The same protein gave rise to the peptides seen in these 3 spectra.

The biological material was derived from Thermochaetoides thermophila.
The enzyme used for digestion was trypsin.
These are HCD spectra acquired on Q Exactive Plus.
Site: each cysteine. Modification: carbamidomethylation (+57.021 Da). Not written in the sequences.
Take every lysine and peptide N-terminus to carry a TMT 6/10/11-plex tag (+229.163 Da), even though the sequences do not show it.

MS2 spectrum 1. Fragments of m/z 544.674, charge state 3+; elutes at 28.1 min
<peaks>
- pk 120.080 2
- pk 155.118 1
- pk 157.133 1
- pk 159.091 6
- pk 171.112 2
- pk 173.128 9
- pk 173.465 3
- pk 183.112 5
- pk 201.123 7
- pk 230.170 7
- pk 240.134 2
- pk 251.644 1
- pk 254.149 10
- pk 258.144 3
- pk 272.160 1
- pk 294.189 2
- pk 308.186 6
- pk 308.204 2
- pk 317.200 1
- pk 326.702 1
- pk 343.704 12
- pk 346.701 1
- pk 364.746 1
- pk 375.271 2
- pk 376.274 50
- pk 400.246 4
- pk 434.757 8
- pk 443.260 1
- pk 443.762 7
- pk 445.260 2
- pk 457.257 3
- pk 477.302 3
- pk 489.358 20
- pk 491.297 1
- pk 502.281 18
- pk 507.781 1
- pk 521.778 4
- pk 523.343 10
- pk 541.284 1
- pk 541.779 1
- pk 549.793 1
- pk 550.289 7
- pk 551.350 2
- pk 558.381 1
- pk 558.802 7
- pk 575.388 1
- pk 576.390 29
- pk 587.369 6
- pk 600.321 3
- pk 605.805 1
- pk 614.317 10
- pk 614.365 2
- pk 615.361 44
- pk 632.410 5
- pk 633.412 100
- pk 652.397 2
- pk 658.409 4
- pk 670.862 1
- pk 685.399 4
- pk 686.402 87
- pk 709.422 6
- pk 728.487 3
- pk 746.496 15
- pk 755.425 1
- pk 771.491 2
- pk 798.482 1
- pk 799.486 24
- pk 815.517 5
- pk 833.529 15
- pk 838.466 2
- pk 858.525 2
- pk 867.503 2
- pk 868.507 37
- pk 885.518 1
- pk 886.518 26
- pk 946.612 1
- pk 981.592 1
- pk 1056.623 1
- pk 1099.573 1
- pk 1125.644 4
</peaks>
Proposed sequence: SQGLALSLGSLK [99%]
Peak annotations: 171.112 = GL internal | 173.128 = LS-CO internal | 183.112 = LS-H2O internal | 201.123 = LS internal | 230.170 = whole tag | 240.134 = SLG-H2O internal | 254.149 = ALS-H2O internal | 258.144 = SLG internal | 272.160 = ALS internal | 308.204 = y_4-H2O^2 | 317.200 = b_1 | 364.746 = y_5-H2O^2 | 376.274 = y_1 | 445.260 = b_2 | 489.358 = y_2 | 502.281 = b_3 | 558.381 = y_3-H2O | 576.390 = y_3 | 587.369 = a_4 | 615.361 = b_4 | 633.412 = y_4 | 658.409 = y_11^2 | 686.402 = b_5 | 728.487 = y_5-H2O | 746.496 = y_5 | 771.491 = a_6 | 799.486 = b_6 | 815.517 = y_6-H2O | 833.529 = y_6 | 858.525 = a_7 | 868.507 = b_7-H2O | 886.518 = b_7 | 946.612 = y_7 | 981.592 = b_8-H2O | 1056.623 = b_9 | 1125.644 = b_10-H2O
Another precursor seems to contribute: LAHTFNEGQIEWFK (4+), giving 523.343 = y_2 | 551.350 = b_3 | 652.397 = b_4 | 709.422 = y_3 | 838.466 = y_4 | 1099.573 = b_8

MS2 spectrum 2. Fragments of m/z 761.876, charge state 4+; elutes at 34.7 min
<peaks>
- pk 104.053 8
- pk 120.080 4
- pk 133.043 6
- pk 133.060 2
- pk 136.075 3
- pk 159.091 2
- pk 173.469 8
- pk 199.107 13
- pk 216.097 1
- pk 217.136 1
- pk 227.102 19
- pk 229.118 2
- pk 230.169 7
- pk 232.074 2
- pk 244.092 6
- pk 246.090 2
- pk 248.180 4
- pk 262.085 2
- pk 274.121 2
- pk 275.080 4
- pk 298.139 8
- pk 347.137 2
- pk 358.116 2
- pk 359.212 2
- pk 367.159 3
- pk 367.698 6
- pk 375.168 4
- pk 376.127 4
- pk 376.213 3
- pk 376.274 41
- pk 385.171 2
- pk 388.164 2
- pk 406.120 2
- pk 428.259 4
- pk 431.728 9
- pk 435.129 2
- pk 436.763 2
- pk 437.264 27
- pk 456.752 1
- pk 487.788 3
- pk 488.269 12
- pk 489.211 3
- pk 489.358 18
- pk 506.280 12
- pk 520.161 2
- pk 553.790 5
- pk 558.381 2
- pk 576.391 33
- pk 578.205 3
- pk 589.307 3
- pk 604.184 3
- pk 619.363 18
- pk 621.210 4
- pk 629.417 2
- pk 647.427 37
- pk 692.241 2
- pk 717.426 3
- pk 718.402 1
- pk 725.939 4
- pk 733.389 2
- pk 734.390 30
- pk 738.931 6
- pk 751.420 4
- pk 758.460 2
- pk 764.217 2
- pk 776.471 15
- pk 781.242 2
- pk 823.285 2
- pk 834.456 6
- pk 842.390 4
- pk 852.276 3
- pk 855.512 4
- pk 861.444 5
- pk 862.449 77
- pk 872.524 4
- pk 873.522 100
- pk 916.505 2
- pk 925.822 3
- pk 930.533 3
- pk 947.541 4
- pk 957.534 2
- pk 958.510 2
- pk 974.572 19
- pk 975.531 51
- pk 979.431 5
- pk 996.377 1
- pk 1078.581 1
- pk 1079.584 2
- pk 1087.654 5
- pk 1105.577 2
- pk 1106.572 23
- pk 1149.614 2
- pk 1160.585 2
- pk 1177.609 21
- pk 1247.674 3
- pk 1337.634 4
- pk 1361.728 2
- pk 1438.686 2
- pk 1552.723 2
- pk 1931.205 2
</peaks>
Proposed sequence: EFLDQLMACTNMNCLTPEASLK [99%]
Peak annotations: 104.053 = imm(M) | 120.080 = imm(F) | 133.043 = imm(C(cam)) | 199.107 = TP internal | 216.097 = TN internal | 227.102 = PE internal | 229.118 = LD internal | 230.169 = whole tag | 232.074 = AC internal | 244.092 = DQ internal | 246.090 = NM internal | 262.085 = CT internal | 274.121 = CL internal | 275.080 = NC internal | 298.139 = PEA internal | 347.137 = TNM internal | 358.116 = CTN-H2O internal | 359.212 = b_1 | 375.168 = CLT internal | 376.127 = CTN internal | 376.274 = y_1 | 385.171 = PEAS internal | 388.164 = NCL internal | 406.120 = MNC internal | 428.259 = y_6-H2O^2 | 437.264 = y_6^2 | 487.788 = y_7^2 | 488.269 = b_2-H2O | 489.211 = NCLT internal | 489.358 = y_2 | 506.280 = b_2 | 520.161 = NMNC internal | 558.381 = y_3-H2O | 576.391 = y_3 | 619.363 = b_3 | 629.417 = y_4-H2O | 647.427 = y_4 | 734.390 = b_4 | 758.460 = y_5-H2O | 776.471 = y_5 | 834.456 = a_5 | 855.512 = y_6-H2O | 862.449 = b_5 | 873.522 = y_6 | 947.541 = a_6 | 958.510 = b_6-NH3 | 974.572 = y_7 | 975.531 = b_6 | 1078.581 = a_7 | 1079.584 = a_7 isotope | 1087.654 = y_8 | 1106.572 = b_7 | 1149.614 = a_8 | 1160.585 = b_8-NH3 | 1177.609 = b_8 | 1247.674 = y_9 | 1337.634 = b_9 | 1361.728 = y_10 | 1438.686 = b_10 | 1552.723 = b_11

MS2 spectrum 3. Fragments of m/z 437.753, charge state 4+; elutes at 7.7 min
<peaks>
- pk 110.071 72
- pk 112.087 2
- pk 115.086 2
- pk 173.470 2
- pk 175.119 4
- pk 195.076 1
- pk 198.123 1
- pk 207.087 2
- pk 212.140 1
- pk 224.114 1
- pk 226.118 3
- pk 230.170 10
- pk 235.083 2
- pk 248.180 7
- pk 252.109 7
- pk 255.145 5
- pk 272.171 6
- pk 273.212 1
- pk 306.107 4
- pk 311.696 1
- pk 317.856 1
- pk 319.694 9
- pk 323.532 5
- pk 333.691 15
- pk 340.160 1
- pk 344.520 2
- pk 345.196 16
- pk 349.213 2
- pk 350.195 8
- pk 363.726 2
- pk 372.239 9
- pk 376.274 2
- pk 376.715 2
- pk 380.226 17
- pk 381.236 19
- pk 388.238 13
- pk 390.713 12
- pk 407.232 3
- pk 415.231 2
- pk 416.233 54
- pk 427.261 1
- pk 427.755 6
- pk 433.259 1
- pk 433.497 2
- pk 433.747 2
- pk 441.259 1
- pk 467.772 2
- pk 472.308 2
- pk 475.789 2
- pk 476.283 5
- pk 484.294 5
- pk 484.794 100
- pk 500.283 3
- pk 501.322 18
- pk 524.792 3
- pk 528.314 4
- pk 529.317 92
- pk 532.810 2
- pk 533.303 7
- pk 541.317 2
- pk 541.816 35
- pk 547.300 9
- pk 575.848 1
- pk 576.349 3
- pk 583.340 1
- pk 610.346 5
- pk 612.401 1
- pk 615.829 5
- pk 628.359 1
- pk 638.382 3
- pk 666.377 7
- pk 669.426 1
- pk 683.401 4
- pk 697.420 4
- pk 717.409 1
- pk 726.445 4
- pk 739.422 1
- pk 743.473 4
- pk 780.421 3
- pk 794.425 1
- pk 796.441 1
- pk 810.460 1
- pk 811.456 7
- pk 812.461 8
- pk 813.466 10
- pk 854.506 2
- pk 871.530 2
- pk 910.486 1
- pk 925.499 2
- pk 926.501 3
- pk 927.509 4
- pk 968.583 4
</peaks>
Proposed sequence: DALHNPQNKPR [99%]
Peak annotations: 110.071 = imm(H) | 112.087 = imm(R-NH3) | 175.119 = y_1 | 198.123 = PQ-CO internal | 224.114 = HN-CO internal | 226.118 = PQ internal | 230.170 = whole tag | 252.109 = HN internal | 255.145 = y_2-NH3 | 272.171 = y_2 | 323.532 = y_6^3 | 333.691 = b_4^2 | 340.160 = NPQ internal | 345.196 = b_1 | 363.726 = y_4-NH3^2 | 372.239 = y_4^2 | 388.238 = a_2 | 390.713 = b_5^2 | 407.232 = y_8^3 | 416.233 = b_2 | 427.755 = y_5-NH3^2 | 433.497 = prec-NH3^4 | 433.747 = prec-NH3^4 isotope | 472.308 = NK internal | 476.283 = y_6-NH3^2 | 484.794 = y_6^2 | 501.322 = a_3 | 529.317 = b_3 | 533.303 = y_7-NH3^2 | 541.816 = y_7^2 | 583.340 = prec^3 | 610.346 = y_8^2 | 612.401 = y_3-NH3 | 638.382 = a_4 | 666.377 = b_4 | 697.420 = PQNK internal | 726.445 = y_4-NH3 | 743.473 = y_4 | 780.421 = b_5 | 854.506 = y_5-NH3 | 871.530 = y_5 | 968.583 = y_6

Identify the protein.
Coatomer subunit beta (CTHT_0034860, G0S6G7, Chaetomium thermophilum).

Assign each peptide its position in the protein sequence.
DALHNPQNKPR (233-243), EFLDQLMACTNMNCLTPEASLK (873-894), SQGLALSLGSLK (939-950).

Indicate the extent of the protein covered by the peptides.
Of the 959 residues in the protein, the peptides cover 45, or 5%.